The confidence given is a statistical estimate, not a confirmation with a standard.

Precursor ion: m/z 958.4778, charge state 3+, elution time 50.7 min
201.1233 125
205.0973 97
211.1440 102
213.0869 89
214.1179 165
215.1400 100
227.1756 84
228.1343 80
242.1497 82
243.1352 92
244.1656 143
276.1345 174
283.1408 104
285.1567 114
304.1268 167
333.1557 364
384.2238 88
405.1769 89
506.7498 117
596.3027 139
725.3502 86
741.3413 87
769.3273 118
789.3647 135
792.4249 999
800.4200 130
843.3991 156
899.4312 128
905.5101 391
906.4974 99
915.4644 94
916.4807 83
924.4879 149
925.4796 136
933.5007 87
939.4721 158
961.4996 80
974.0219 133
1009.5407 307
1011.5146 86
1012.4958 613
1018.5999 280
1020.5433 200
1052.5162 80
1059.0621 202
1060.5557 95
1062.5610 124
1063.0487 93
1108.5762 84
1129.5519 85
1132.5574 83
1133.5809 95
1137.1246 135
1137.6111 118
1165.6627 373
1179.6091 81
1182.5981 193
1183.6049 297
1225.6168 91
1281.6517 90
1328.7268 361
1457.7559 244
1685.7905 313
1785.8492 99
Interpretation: GSDIHMDLHVTLEELYSGNFVEVLR
P(correct): 0.60
Measured neutral mass: 2872.412 Da
Fragment annotation: y9 (1020.5433), y10 (1183.6049), y20^2 (1182.5981), b14^2 (789.3647), y8-NH3 (916.4807), y16-H2O^2 (925.4796)

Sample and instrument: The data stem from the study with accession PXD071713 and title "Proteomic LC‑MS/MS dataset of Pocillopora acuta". The sample was taken from Pocillopora acuta. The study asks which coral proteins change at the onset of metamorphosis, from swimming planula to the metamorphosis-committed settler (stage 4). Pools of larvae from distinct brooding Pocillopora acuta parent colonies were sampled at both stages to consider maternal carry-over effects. Proteins were digested with trypsin. These are HCD spectra acquired on Q Exactive HF.